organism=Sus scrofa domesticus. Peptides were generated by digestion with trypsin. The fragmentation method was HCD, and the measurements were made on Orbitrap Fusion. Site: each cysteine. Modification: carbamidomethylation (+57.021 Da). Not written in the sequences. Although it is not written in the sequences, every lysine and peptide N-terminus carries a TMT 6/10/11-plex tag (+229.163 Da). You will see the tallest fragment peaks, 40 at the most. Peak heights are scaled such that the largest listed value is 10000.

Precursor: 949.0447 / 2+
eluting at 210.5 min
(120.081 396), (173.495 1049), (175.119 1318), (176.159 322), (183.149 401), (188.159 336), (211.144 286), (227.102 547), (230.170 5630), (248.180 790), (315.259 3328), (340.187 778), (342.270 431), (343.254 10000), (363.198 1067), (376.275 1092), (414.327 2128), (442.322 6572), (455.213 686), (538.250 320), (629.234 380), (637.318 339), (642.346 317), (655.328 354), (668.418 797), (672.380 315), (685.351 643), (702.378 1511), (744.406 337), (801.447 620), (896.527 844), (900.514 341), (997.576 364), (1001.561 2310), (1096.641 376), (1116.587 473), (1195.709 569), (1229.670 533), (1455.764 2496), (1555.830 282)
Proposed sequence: LVPELDTVVPLESTR, probability 99%
Calculated monoisotopic mass: 1896.0771 Da
Precursor mass error: -1.2 ppm
Cleavages seen: 10 of 14
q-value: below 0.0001
Neutral mass: 1896.075 Da
Fragment ions:
175.119: y1
363.198: y3
702.378: y6
801.447: y7
900.514: y8
1001.561: y9
1116.587: y10
1229.670: y11
1455.764: y13
343.254: b1
442.322: b2
668.418: b4
896.527: b6
997.576: b7
1096.641: b8
1195.709: b9
685.351: y6-NH3
315.259: a1
414.327: a2
183.149: PL-CO internal
211.144: PL internal
227.102: PE internal
340.187: PEL internal
455.213: PELD internal
655.328: PELDTV internal
230.170: cleaved tag